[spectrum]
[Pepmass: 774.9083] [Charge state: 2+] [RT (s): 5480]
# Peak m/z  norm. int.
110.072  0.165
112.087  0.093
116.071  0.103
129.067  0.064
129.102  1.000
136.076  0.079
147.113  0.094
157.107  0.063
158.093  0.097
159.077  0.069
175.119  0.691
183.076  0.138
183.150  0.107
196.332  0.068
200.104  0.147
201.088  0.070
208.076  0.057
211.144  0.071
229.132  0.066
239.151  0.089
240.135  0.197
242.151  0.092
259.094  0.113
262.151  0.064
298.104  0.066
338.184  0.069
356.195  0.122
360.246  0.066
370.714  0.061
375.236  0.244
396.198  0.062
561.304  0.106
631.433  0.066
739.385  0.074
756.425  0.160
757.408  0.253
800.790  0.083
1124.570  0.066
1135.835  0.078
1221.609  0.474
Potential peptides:
1) AQKPLSSFEADISR: 0.99
Modifications: none
Precursor error: +5.0 ppm
Explained intensity: 39%
Bond coverage: 8 of 13
Protein match: Dynein-1-beta heavy chain, flagellar inner arm I1 complex (DHC10, Q9MBF8)
Protein's organism: Chlamydomonas reinhardtii
Order not shown by the fragments: L5-E9, A10-D11
Peak annotations: 175.119 (y1 +R) | 262.151 (y2 +S) | 375.236 (y3 +I) | 561.304 (y5 +AD) | 1124.570 (y10) | 1221.609 (y11 +P) | 739.385 (y13^2 +QK) | 200.104 (b2 +AQ) | 157.107 (y1-H2O) | 158.093 (y1-NH3) | 183.076 (b2-NH3) | 112.087 (Imm-R-NH3)

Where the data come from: Sample organism: Chlamydomonas reinhardtii. Sample conditions: strain: M32; genotype: wild type; material: isolated cilia. Digestion enzyme: trypsin. Fragmentation: HCD; instrument: Q Exactive HF.